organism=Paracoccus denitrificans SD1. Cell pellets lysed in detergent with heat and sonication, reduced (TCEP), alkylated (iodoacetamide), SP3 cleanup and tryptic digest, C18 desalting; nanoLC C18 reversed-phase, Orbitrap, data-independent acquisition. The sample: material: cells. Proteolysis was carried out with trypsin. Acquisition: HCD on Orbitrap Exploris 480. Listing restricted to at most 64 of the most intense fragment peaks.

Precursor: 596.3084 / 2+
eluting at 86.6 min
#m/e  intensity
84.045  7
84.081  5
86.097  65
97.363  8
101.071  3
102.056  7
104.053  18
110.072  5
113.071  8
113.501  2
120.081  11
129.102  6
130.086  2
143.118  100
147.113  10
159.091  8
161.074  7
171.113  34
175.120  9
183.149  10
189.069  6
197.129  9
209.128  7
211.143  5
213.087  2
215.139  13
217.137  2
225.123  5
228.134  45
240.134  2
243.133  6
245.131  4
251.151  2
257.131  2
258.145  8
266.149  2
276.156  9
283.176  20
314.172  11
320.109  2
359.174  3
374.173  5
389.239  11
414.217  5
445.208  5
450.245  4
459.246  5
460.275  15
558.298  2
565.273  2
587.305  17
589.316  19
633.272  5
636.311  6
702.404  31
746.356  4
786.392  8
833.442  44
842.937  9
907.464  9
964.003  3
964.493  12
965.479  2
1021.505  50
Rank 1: GLGMMLEALEK (0.99)
Molecular formula: C51H90N12O16S2 | Error: -1.4 ppm | Share of listed intensity explained: 75% | Bonds covered: 9 of 10 | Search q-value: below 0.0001
Ion assignments: 143.118 a2; 86.097 immonium L/I; 1021.505 y9; 228.134 b3; 833.442 y7; 171.113 b2; 702.404 y6; 589.316 y5; 104.053 immonium M; 587.305 p-H2O^2+; 460.275 y4; 215.139 int LE-CO; 314.172 int LEA; 389.239 y3; 147.113 y1; 276.156 y2; 258.145 y2-H2O; 102.056 immonium E; 84.045 immonium E-H2O; 161.074 int GM-CO; 243.133 int LE; 129.102 y1-H2O; 189.069 int GM; 445.208 int MLEA; 374.173 int MLE; 84.081 immonium K-NH3; 225.123 int LE-H2O; 245.131 int ML; 359.174 b4; 130.086 y1-NH3; 320.109 int GMM; 217.137 int ML-CO